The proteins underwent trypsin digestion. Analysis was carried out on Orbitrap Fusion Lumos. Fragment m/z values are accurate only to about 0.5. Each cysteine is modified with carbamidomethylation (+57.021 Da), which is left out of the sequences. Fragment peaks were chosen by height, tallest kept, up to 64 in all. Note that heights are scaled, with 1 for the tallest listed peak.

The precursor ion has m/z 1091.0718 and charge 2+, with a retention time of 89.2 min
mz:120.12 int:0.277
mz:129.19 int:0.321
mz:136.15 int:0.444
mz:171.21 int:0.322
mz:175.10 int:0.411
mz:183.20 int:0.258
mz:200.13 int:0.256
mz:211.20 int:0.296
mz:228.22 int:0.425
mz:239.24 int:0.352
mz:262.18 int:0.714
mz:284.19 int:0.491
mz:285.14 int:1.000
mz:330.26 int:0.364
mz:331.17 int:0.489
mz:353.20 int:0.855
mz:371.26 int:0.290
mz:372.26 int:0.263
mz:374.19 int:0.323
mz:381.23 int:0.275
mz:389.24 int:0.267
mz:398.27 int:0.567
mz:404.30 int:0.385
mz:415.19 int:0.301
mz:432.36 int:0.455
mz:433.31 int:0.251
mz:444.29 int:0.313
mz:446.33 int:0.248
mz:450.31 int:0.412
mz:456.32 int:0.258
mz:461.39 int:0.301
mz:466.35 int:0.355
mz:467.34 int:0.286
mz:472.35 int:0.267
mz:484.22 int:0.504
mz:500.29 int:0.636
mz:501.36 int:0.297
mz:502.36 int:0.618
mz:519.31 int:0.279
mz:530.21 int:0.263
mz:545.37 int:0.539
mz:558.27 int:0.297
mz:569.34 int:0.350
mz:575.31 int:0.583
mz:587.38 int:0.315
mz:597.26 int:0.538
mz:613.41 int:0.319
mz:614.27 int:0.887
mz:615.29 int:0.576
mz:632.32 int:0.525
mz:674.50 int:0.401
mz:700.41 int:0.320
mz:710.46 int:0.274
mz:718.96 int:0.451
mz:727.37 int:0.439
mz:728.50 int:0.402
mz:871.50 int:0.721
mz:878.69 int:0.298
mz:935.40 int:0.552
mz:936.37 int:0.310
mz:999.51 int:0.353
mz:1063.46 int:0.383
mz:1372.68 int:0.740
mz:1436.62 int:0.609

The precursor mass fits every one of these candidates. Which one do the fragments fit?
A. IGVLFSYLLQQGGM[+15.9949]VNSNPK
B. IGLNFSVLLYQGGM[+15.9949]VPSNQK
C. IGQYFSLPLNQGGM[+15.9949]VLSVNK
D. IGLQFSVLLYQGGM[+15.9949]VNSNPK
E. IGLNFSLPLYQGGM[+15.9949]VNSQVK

Answer: E
Matching b and y ions: 2 for A, 6 for B, 2 for C, 4 for D and 15 for E.

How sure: confident, 99%
Annotation: 120.12: F immonium | 136.15: Y immonium | 171.21: b2 | 228.22: y2-H2O | 284.19: b3 | 374.19: y3 | 381.23: b4-NH3 | 398.27: b4 | 461.39: y4 | 545.37: b5 | 558.27: y5-NH3 | 575.31: y5 | 614.27: b6-H2O or y11^2+ | 632.32: b6 | 674.50: y6 | 718.96: y13^2+ | 727.37: b7-H2O | 935.40: y9 | 936.37: y9 M+1 | 1063.46: y10 | 1436.62: y13